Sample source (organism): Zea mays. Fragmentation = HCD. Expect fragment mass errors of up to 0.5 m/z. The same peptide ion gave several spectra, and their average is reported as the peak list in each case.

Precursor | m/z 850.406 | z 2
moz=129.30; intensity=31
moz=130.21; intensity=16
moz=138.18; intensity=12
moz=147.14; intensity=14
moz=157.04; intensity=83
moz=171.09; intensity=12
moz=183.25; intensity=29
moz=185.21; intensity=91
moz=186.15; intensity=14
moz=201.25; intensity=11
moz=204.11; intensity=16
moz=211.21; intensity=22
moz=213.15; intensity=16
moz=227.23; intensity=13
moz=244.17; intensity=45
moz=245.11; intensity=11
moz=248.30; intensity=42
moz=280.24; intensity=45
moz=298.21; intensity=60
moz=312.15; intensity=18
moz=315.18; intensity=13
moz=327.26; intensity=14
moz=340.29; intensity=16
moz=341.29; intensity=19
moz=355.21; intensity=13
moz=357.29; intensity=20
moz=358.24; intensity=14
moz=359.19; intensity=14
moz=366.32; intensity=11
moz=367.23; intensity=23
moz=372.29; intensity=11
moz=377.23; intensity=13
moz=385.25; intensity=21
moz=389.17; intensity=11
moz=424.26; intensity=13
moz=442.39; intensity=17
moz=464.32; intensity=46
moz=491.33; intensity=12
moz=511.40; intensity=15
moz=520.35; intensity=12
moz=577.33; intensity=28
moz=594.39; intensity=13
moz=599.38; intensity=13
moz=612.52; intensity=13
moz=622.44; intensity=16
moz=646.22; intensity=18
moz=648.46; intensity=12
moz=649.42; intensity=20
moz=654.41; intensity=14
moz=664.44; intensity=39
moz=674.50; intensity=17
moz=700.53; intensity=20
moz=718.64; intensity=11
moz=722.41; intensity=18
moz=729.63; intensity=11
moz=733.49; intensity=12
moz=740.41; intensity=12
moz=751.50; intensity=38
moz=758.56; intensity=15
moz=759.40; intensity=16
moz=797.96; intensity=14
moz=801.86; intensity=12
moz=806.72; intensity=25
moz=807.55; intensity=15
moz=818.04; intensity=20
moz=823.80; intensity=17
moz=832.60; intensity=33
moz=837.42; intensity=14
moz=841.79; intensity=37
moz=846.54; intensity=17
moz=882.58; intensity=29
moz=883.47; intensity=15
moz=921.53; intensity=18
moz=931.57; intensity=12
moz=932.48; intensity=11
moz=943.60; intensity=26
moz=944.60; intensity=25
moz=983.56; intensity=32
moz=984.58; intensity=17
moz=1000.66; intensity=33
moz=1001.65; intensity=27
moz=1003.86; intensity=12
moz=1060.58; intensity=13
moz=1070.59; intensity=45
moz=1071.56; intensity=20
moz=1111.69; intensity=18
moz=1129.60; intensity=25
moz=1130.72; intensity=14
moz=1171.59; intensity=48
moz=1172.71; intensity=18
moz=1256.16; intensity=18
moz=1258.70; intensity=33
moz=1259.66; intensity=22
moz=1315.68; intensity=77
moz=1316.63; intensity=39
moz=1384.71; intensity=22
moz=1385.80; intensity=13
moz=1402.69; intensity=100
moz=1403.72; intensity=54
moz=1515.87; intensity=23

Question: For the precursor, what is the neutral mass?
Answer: 1698.797 Da, found by subtracting 1.00728 from the m/z and multiplying the difference by 2.

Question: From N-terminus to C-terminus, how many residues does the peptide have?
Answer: It contains 17 residues.

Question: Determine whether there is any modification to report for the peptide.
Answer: No.

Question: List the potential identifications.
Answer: {"SPLSGSTSTMSSLSETK": 0.99}

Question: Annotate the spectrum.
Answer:
147.14: y1
157.04: a2
185.21: b2
248.30: y2
280.24: b3-H2O
298.21: b3
357.29: a4
367.23: b4-H2O
377.23: y3
385.25: b4
424.26: b5-H2O
442.39: b5
464.32: y4
511.40: b6-H2O
577.33: y5
664.44: y6
733.49: y7-H2O
751.50: y7
758.56: y15^2
841.79: precursor-H2O^2
882.58: y8
883.47: y8 isotope
921.53: a10
931.57: b10-H2O
983.56: y9
984.58: y9 isotope
1070.59: y10
1071.56: y10 isotope
1171.59: y11
1172.71: y11 isotope
1258.70: y12
1259.66: y12 isotope
1315.68: y13
1316.63: y13 isotope
1384.71: y14-H2O
1385.80: y14-H2O isotope
1402.69: y14
1403.72: y14 isotope
1515.87: y15